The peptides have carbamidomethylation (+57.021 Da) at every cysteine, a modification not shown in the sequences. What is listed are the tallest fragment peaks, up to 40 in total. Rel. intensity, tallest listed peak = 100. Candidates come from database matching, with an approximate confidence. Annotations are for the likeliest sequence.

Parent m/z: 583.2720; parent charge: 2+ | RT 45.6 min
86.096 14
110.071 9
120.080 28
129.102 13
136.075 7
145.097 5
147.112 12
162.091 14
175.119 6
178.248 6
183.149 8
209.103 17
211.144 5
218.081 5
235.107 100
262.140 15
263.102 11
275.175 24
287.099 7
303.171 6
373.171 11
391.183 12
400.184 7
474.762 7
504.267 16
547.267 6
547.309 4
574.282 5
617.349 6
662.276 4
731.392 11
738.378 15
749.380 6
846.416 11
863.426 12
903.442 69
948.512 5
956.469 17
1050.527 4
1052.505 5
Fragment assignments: 147.112: y1 +K | 262.140: y2 +D | 391.183: y3 +E | 504.267: y4 +L | 617.349: y5 +L | 731.392: y6 +N | 846.416: y7 +D | 903.442: y8 +G | 263.102: b2 +DF | 662.276: b6 | 129.102: y1-H2O | 373.171: y3-H2O | 235.107: a2 | 287.099: int(GDN) | 400.184: int(GDNL) | 86.096: imm L/I | 120.080: imm F
Proposed sequence: DFGDNLLEDK [secure, 99%]
Modifications: none; Molecular formula: C50H76N12O20; Mass error: -0.4 ppm; Intensity explained: 64%; Observed mass: 1164.529 Da

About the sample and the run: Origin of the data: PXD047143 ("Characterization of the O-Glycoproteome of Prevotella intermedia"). Organism of origin: Prevotella intermedia ATCC 25611 = DSM 20706. Recorded for this sample: strain: ATCC 25611. Protein cleavage by trypsin. Mass spectrometer: Orbitrap Fusion Lumos.